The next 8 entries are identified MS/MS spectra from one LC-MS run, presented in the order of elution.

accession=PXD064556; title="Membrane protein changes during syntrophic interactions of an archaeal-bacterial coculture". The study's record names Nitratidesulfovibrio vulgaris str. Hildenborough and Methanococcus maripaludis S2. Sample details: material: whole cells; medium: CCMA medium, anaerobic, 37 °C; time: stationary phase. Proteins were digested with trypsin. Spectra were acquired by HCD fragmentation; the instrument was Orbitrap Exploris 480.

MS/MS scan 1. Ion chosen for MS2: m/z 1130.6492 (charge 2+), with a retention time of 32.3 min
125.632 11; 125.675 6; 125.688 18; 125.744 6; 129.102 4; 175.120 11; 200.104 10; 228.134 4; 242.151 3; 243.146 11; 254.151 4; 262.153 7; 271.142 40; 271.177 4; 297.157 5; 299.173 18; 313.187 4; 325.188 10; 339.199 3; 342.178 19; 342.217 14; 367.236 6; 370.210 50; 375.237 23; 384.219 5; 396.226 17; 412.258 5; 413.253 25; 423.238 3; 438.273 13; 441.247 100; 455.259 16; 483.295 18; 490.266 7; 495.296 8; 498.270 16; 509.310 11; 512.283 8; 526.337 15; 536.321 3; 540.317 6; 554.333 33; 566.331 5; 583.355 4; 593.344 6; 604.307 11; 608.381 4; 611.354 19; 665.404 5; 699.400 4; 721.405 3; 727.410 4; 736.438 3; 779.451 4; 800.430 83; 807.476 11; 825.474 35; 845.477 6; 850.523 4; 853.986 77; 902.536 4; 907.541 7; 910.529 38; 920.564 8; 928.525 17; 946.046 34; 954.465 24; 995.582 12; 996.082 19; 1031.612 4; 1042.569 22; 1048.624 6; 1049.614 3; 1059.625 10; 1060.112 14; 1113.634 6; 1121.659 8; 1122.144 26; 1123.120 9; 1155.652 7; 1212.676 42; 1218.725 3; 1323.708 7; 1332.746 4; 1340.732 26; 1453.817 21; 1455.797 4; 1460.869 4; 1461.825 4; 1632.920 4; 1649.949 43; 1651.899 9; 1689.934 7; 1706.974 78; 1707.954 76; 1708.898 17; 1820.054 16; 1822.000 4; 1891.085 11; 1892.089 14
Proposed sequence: AAGAVAIGPVLQGLNKPVNDLSR
Certainty: high, 99%
Fragment matches: b(6) (441.247), y(7) (800.430), y(16) (1706.974), y(16)^2 (853.986), b(5) (370.210), y(15) (1649.949), y(11) (1212.676), b(4) (271.142), y(17)^2 (910.529), y(15)^2 (825.474), y(18)^2 (946.046), b(7) (554.333), y(12) (1340.732), parent-NH3^2 (1122.144), a(6) (413.253), y(3) (375.237), y(9) (1042.569), y(13) (1453.817), y(19)^2 isotope (996.082), b(8) (611.354), internal LQG (299.173), y(8) (928.525), y(17) (1820.054), a(7) (526.337), y(18) isotope (1892.089), a(5) (342.217), internal PVLQ (438.273), y(19)^2 (995.582), b(10) (807.476), y(18) (1891.085), y(1) (175.120), y(5) (604.307), a(4) (243.146), b(3) (200.104), b(11) (920.564), internal PVLQG (495.296), y(10) (1155.652), y(16)-NH3 (1689.934), y(4) (490.266), y(12)-NH3 (1323.708), y(2) (262.153), y(16)-NH3^2 (845.477), b(12) (1048.624), b(8)-H2O (593.344), internal IGPV (367.236), internal LQGL (412.258), y(13)^2 (727.410), b(16) (1460.869), internal PVLQGL (608.381), y(15)-NH3 (1632.920), internal GPV (254.151), internal LN (228.134), a(8) (583.355), b(14) (1218.725), b(6)-H2O (423.238), internal LQ (242.151), b(7)-H2O (536.321)

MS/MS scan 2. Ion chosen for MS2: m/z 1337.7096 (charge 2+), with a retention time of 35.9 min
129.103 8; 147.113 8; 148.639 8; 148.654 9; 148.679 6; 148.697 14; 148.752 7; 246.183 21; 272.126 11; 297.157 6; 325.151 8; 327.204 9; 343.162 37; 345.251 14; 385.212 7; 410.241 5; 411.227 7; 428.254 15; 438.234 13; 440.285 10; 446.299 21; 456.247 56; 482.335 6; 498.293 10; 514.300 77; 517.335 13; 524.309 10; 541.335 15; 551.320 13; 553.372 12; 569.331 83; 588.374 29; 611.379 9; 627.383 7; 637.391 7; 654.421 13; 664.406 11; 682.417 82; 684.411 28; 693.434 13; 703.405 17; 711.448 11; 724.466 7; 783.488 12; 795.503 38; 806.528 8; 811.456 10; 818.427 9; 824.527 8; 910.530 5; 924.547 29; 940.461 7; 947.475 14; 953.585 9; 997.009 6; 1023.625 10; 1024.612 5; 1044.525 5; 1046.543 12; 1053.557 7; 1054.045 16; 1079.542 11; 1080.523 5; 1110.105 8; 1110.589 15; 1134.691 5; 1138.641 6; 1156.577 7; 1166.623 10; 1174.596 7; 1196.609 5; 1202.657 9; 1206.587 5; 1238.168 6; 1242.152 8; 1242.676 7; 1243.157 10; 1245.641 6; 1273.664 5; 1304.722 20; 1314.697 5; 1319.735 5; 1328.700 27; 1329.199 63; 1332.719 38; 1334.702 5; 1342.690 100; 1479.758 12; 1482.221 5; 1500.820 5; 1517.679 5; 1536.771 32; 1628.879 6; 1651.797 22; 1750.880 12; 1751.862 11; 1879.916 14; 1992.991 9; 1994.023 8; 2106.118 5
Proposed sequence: EAAAILLIEVDGHPAQVEDDAATVVK
Certainty: high, 99%
Fragment matches: y(13) (1342.690), b(6) (569.331), b(7) (682.417), parent-NH3^2 (1329.199), b(5) (456.247), b(8) (795.503), b(13) (1332.719), b(4) (343.162), y(15) (1536.771), b(9) (924.547), y(6) (588.374), parent-H2O^2 (1328.700), y(16) (1651.797), y(2) (246.183), y(4) (446.299), a(13) (1304.722), y(7) (703.405), a(6) (541.335), a(5) (428.254), y(18) (1879.916), y(9) (947.475), y(3) (345.251), a(7) (654.421), y(5) (517.335), b(6)-H2O (551.320), b(5)-H2O (438.234), y(17) (1750.880), y(10) (1046.543), y(14) (1479.758), b(3) (272.126), b(7)-H2O (664.406), b(21)^2 (1079.542), b(10) (1023.625), y(22)^2 (1166.623), internal AAAI (327.204), y(8) (818.427), y(19) (1992.991), b(4)-H2O (325.151), y(1)-H2O (129.103), y(1) (147.113), y(20)^2 (1053.557), y(11) (1174.596), y(11)-H2O (1156.577), y(18)^2 (940.461), y(19)^2 (997.009), internal PAQ (297.157), b(11) (1138.641), y(12) (1245.641), b(16) (1628.879), b(13)-H2O (1314.697), b(15) (1500.820), y(20)-H2O^2 (1044.525)

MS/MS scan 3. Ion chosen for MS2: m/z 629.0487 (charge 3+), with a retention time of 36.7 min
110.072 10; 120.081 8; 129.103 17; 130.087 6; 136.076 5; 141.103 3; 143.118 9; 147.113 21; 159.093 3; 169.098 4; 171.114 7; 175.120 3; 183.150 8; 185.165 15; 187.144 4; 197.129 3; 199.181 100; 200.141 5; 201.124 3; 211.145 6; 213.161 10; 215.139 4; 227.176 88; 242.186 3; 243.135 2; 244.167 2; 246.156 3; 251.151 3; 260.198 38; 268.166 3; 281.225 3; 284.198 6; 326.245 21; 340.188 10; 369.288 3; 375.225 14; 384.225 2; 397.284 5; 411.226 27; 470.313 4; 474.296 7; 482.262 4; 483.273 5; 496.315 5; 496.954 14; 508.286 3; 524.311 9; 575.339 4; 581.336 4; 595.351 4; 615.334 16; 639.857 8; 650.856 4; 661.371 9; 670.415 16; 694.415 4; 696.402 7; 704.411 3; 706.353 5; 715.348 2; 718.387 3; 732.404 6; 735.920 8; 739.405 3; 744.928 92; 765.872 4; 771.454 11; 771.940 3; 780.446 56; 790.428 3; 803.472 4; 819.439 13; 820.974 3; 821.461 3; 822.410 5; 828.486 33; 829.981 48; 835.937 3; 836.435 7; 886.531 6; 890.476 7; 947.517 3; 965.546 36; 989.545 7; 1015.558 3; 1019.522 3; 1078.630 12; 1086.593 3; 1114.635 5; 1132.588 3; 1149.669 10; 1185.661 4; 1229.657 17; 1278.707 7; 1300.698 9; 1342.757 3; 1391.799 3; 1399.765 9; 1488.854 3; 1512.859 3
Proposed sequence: LLVAPLEALHGTPVVDIK
Certainty: high, 99%
Fragment matches: a(2) (199.181), y(14)^2 (744.928), b(2) (227.176), y(15)^2 (780.446), y(16)^2 (829.981), y(2) (260.198), y(9) (965.546), y(8) (828.486), internal APLE (411.226), b(3) (326.245), y(1) (147.113), y(1)-H2O (129.103), y(6) (670.415), internal LV-CO (185.165), y(3) (375.225), y(10) (1078.630), y(11) (1149.669), internal LV (213.161), internal PLE (340.188), imm. H (110.072), internal PLEALH (661.371), internal VA-CO (143.118), internal PLEAL (524.311), y(14)-H2O^2 (735.920), y(12)^2 (639.857), internal PL-CO (183.150), y(4) (474.296), internal VA (171.114), y(12) (1278.707), y(13)^2 (696.402), y(1)-NH3 (130.087), internal PL (211.145), internal LVA (284.198), y(17)^2 (886.531), y(9)^2 (483.273), b(4) (397.284), internal LE-CO (215.139), y(11)^2 (575.339), internal AP (169.098), y(2)-H2O (242.186), a(4) (369.288), y(16)-H2O^2 (820.974), y(15)-NH3^2 (771.940), internal LH (251.151), y(13) (1391.799), internal PV (197.129), y(16)-NH3^2 (821.461), internal AP-CO (141.103), internal VAP (268.166), y(14) (1488.854), internal LE (243.135)

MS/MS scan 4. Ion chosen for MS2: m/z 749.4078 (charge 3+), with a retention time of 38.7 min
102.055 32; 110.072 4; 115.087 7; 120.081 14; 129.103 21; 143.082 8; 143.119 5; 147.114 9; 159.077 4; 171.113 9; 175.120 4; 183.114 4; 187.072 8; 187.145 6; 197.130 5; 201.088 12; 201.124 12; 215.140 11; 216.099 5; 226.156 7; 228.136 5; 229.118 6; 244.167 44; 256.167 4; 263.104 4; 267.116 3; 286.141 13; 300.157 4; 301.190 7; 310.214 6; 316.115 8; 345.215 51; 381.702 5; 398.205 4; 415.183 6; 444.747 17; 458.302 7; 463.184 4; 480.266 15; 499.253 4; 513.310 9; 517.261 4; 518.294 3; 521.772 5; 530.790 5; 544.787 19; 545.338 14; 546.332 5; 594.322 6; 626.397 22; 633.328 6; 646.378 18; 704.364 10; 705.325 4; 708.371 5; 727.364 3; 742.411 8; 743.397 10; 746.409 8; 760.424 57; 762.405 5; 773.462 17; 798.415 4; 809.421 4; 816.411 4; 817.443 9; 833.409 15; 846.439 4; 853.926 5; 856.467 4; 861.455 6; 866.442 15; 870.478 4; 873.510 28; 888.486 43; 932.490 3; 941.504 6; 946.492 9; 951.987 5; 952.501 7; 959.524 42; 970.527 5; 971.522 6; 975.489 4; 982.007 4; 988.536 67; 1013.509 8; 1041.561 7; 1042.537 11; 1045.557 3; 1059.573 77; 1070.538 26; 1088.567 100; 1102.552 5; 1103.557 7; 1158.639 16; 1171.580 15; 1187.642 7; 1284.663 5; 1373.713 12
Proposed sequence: AAIKELFDAEVADINTSITPK
Certainty: high, 99%
Fragment matches: b(10) (1088.567), y(10) (1059.573), y(9) (988.536), y(7) (760.424), y(3) (345.215), y(2) (244.167), b(8) (888.486), b(9) (959.524), imm. E (102.055), y(8) (873.510), y(1)-H2O (129.103), b(10)^2 (544.787), y(6) (646.378), b(8)^2 (444.747), b(7) (773.462), y(11) (1158.639), b(9)^2 (480.266), imm. F (120.081), internal VAD (286.141), b(13) (1373.713), internal AE (201.088), internal SI (201.124), y(10)-NH3 (1042.537), internal IT (215.140), parent-H2O^3 (743.397), y(1) (147.114), internal VA (171.113), b(5) (513.310), internal DA (187.072), internal DAE (316.115), b(2) (143.082), y(7)-H2O (742.411), y(10)-H2O (1041.561), a(2) (115.087), y(2)-H2O (226.156), y(4) (458.302), b(11) (1187.642), internal DAEV (415.183), internal IT-CO (187.145), b(11)^2 (594.322), internal EV (229.118), internal VA-CO (143.119), internal NT (216.099), y(9)-H2O (970.527), internal IT-H2O (197.130), y(10)-NH3^2 (521.772), internal IN (228.136), b(8)-H2O (870.478), internal SI-H2O (183.114), internal FDAE (463.184), internal DA-CO (159.077), internal AEV (300.157), internal FD (263.104), b(3) (256.167)

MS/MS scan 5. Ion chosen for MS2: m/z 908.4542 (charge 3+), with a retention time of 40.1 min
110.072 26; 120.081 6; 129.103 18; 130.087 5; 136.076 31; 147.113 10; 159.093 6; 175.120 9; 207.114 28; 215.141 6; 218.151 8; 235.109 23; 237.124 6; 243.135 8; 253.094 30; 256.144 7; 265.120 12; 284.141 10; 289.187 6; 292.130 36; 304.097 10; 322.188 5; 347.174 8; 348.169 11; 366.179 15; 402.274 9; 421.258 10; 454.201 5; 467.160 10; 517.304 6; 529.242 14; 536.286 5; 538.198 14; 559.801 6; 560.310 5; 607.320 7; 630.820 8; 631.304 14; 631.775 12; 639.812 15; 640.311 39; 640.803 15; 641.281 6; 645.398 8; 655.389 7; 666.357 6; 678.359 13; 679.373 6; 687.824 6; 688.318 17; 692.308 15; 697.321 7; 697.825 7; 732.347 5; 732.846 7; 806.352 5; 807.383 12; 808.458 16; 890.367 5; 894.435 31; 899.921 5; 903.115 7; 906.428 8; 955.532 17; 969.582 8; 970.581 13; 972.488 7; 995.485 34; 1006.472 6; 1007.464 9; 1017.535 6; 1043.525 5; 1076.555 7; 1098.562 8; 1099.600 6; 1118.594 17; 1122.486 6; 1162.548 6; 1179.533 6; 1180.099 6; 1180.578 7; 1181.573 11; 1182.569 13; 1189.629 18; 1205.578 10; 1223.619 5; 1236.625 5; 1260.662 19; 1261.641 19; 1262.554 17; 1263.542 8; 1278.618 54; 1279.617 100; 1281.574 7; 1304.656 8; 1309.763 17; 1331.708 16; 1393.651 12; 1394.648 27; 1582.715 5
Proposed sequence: HDIYYNTVDGTLAAAYFYKDLAAK
Certainty: high, 99%
Fragment matches: imm. Y (136.076), b(2) (253.094), imm. H (110.072), y(11) (1260.662), y(10) (1189.629), y(1)-H2O (129.103), y(8) (955.532), b(12)-NH3^2 (688.318), y(9) (1118.594), b(11)-NH3 (1262.554), y(7) (808.458), y(12) (1331.708), b(3) (366.179), b(5) (692.308), b(4) (529.242), b(11)-NH3^2 (631.775), b(3)-H2O (348.169), y(1) (147.113), y(4) (402.274), y(6) (645.398), y(2) (218.151), b(13)^2 isotope (732.846), imm. F (120.081), b(8) (1006.472), b(12)-H2O^2 (687.824), y(5) (517.304), y(12)^2 (666.357), y(9)^2 (559.801), y(3) (289.187), y(1)-NH3 (130.087), b(13)^2 (732.347), b(7)^2 (454.201), b(7)-NH3 (890.367), b(6) (806.352)
Probably co-isolated: AYGMDPWTSEAADVFR [z=2] - y(1) (175.120), b(2) (235.109), b(3) (292.130), y(2) (322.188), y(3) (421.258), y(4) (536.286), b(5) (538.198), y(5) (607.320), y(6) (678.359), y(8) (894.435), y(9) (995.485), y(11) (1278.618), y(12) (1393.651)

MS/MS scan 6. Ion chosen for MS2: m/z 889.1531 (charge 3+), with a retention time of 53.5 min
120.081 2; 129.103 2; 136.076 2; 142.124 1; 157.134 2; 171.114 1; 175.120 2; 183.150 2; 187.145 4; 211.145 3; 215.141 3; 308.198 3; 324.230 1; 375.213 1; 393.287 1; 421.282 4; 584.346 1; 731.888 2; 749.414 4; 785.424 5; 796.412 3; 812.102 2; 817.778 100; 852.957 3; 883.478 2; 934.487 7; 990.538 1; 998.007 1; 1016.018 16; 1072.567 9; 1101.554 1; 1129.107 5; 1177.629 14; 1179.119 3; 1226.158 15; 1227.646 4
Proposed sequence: LTPPLIYYLETLSGPEREAFISR
Certainty: fairly high, 90%
Fragment matches: y(21)^3 (817.778), y(17)^2 (1016.018), y(21)^2 (1226.158), y(20)^2 (1177.629), b(19)^2 (1072.567), y(16)^2 (934.487), y(20)^3 (785.424), y(19)^2 (1129.107), a(2) (187.145), internal PPLI (421.282), y(15)^2 (852.957), y(14)^2 (796.412), b(2) (215.141), internal PPL (308.198), y(1) (175.120), y(13)^2 (731.888), imm. F (120.081), parent-NH3^3 (883.478), imm. Y (136.076), internal PPLIY (584.346), internal PLI (324.230)

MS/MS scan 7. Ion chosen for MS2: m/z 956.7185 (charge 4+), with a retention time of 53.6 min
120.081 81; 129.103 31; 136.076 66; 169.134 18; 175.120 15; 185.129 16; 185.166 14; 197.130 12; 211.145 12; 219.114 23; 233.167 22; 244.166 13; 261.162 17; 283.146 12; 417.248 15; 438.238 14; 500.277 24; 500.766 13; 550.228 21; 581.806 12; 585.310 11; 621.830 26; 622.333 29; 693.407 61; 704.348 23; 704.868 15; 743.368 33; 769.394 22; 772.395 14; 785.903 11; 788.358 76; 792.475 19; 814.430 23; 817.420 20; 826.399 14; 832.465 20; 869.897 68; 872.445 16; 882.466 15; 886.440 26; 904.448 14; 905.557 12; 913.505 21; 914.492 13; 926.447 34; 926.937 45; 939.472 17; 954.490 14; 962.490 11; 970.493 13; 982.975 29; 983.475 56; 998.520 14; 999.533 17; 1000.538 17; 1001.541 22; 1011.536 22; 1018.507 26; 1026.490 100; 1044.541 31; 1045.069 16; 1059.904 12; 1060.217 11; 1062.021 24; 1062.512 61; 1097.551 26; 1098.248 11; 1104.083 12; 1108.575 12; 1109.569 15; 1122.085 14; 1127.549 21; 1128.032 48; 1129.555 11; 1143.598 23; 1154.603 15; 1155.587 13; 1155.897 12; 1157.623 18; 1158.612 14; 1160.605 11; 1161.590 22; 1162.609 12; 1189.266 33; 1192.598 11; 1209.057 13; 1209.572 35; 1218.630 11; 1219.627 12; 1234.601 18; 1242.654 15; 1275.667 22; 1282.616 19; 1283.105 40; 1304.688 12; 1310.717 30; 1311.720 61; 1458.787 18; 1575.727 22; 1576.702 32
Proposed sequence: FAASAANALSIGSVFYMSALLYPEDHAPGEPNDLER
Certainty: high, 99%
Fragment matches: y(9) (1026.490), imm. F (120.081), y(14)^2 (788.358), y(15)^2 (869.897), imm. Y (136.076), y(17)^2 isotope (983.475), y(16)^2 (926.447), y(6) (743.368), y(17)^2 (982.975), b(10)-H2O (886.440), y(18)^2 (1018.507), y(10) (1097.551), y(19)^2 (1062.021), b(2) (219.114), b(8) (704.348), b(13)-H2O (1143.598), b(13) (1161.590), y(14) (1575.727), b(11)-H2O 2nd isotope (1001.541), internal PEDHA (550.228), y(20)^2 (1127.549), b(9) (817.420), y(22)^2 (1282.616), y(11) (1234.601), b(11)-H2O isotope (1000.538), b(11)-H2O (999.533), y(1) (175.120), y(3) (417.248), b(14)-H2O (1242.654), b(10) (904.448), y(21)^2 (1209.057)

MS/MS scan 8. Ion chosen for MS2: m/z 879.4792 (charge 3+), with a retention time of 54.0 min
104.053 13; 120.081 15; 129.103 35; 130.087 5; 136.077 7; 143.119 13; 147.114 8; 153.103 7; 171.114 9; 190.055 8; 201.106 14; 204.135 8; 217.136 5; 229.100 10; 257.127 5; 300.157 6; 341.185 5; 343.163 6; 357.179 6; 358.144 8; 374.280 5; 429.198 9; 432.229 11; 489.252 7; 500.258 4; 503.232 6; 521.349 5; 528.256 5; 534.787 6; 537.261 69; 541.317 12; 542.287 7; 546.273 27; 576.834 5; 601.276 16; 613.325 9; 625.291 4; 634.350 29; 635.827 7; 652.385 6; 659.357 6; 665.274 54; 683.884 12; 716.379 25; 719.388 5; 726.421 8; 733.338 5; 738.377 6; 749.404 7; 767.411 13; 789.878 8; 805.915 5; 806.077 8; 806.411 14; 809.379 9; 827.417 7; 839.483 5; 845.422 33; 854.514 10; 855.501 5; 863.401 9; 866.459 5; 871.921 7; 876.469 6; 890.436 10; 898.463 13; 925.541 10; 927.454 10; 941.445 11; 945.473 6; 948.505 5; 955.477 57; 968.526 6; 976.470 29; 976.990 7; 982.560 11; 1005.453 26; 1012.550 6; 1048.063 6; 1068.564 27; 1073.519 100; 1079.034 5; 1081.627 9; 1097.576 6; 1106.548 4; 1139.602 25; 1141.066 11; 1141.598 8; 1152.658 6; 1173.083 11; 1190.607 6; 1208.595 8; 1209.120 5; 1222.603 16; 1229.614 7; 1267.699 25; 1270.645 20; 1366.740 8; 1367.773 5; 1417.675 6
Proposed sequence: AVEELAKIAGVADVMALGMDMFKVK
Certainty: fairly high, 90%
Fragment matches: y(8) (955.477), y(1)-H2O (129.103), b(13)^2 (634.350), y(9) (1068.564), y(10) (1139.602), b(13) (1267.699), y(11) (1270.645), imm. F (120.081), a(2) (143.119), y(7) (898.463), y(6) (767.411), imm. M (104.053), b(11)^2 (541.317), b(14)^2 (683.884), b(10) (982.560), b(9) (925.541), b(8) (854.514), b(6) (613.325), b(11) (1081.627), b(2) (171.114), b(4) (429.198), y(1) (147.114), b(14) (1366.740), y(11)^2 (635.827), b(15)^2 (749.404), b(2)-H2O (153.103), b(5) (542.287), y(5) (652.385), y(9)^2 (534.787), y(19)^2 (1012.550), y(20)^2 (1048.063), internal GVAD (343.163), b(3) (300.157), b(12) (1152.658), y(4) (521.349), y(3) (374.280), b(12)^2 (576.834), y(1)-NH3 (130.087), y(18)^2 (948.505)